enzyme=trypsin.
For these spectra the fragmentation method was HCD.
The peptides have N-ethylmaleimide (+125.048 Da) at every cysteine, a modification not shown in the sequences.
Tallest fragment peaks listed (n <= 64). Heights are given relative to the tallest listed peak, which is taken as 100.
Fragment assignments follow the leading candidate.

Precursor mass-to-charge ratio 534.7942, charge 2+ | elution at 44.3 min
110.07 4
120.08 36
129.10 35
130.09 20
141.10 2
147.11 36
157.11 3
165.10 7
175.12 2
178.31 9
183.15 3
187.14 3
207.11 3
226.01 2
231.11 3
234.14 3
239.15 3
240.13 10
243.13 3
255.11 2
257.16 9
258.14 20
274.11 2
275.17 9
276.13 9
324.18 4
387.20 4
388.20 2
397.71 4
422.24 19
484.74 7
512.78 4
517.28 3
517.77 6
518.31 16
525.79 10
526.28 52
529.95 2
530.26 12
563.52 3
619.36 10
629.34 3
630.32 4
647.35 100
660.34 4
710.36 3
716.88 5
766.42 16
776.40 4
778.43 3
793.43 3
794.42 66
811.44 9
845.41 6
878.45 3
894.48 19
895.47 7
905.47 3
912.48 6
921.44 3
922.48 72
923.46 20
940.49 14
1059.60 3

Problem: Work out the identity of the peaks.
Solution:
147.11  y1 +K
275.17  y2 +Q
422.24  y3 +F
811.44  y6 +FLE
912.48  y7 +T
518.31  b4
647.35  b5 +E
324.18  b5++
794.42  b6 +F
397.71  b6++
922.48  b7 +Q
129.10  y1-H2O
130.09  y1-NH3
257.16  y2-H2O
258.14  y2-NH3
388.20  b3-NH3
629.34  b5-H2O
630.32  b5-NH3
776.40  b6-H2O
619.36  a5
766.42  a6
894.48  a7
525.79  precursor-H2O++
526.28  precursor-NH3++
243.13  internal-LE
276.13  internal-FQ
120.08  Imm-F

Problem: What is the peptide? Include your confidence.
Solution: RTFLEFQK [firm, 99%]

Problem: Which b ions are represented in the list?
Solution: b4, b5, b6 and b7.

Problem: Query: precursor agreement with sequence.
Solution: Calculated m/z: 534.7955; error: -2.4 ppm.

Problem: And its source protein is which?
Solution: Structural maintenance of chromosomes protein (Rt10032_c01g0560, A0A511K862, Rhodotorula toruloides), residues 321 to 328; the same sequence is also encoded elsewhere (other genes: 2).